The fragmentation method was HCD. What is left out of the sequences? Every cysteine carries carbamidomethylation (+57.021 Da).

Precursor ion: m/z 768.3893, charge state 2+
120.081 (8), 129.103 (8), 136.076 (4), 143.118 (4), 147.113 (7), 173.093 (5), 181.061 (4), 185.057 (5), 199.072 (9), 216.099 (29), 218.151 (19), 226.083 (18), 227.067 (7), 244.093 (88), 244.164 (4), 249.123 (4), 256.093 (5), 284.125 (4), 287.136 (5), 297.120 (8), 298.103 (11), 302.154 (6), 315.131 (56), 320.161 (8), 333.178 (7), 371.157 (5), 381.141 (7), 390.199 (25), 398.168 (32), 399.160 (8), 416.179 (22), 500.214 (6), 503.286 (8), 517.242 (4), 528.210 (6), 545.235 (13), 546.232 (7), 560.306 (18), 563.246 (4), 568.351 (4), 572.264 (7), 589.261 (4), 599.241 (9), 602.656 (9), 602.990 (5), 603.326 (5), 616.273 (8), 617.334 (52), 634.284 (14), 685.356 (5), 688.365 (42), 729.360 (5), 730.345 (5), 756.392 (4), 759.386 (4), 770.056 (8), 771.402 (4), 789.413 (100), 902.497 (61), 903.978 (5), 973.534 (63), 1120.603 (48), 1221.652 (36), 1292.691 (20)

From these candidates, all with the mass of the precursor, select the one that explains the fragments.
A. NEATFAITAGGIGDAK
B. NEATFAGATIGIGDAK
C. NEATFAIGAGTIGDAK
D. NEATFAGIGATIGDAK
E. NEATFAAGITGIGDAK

A.

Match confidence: secure
Identified fragments:
* 120.081 = imm(F)
* 129.103 = y1-H2O
* 147.113 = y1
* 173.093 = int. AT
* 216.099 = a2
* 218.151 = y2
* 226.083 = b2-H2O
* 227.067 = b2-NH3
* 244.093 = b2
* 249.123 = int. TF
* 287.136 = a3
* 297.120 = b3-H2O
* 298.103 = b3-NH3
* 315.131 = b3
* 320.161 = int. ATF
* 333.178 = y3
* 390.199 = y4
* 398.168 = b4-H2O
* 416.179 = b4
* 503.286 = y5
* 545.235 = b5-H2O
* 560.306 = y6
* 563.246 = b5
* 616.273 = b6-H2O
* 634.284 = b6
* 688.365 = y8
* 729.360 = b7-H2O
* 730.345 = b7-NH3
* 759.386 = parent-H2O++
* 771.402 = y9-H2O
* 789.413 = y9
* 902.497 = y10
* 973.534 = y11
* 1120.603 = y12
* 1221.652 = y13
* 1292.691 = y14